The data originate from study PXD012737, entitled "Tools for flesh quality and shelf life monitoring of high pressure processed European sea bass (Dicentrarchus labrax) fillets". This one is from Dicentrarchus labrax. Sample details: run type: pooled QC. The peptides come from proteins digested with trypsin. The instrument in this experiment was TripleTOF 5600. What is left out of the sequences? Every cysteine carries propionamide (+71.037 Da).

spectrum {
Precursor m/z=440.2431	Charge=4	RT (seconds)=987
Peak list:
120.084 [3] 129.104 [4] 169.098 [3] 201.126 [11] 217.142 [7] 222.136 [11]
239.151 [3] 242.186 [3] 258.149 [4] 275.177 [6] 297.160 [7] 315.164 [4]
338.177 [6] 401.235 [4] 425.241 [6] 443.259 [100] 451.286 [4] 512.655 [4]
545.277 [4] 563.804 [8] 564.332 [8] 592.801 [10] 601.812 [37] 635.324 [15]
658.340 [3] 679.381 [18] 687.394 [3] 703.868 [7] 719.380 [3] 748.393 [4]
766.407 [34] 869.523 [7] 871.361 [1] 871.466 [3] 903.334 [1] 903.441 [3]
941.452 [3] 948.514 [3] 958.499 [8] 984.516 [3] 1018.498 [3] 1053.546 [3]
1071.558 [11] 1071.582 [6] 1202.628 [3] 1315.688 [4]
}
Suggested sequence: KLEKGEAIDSMIPAQK
P(correct): 0.90
Formula: C76H132N20O25S | Monoisotopic mass: 1756.9393 Da | Precursor mass error: +2.3 ppm | Explained intensity: 52% | Bonds covered: 6 of 15 | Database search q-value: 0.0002 | Order taken from the database: K1-L2, E3-I8, P13-K16
Peak labels: y4+ = 443.26 | b11++ = 601.81 | y4++ = 222.14 | b10+ = 1071.56 | b11-H2O++ = 592.80 | b8+ = 869.52 | y2-NH3+ = 258.15 | y1-H2O+ = 129.10 | b12+ = 1315.69 | int. PA = 169.10 | b2+ = 242.19 | b12++ = 658.34 | y6+ = 687.39 | b9+ = 984.52 | b10-H2O+ = 1053.55 | b11+ = 1202.63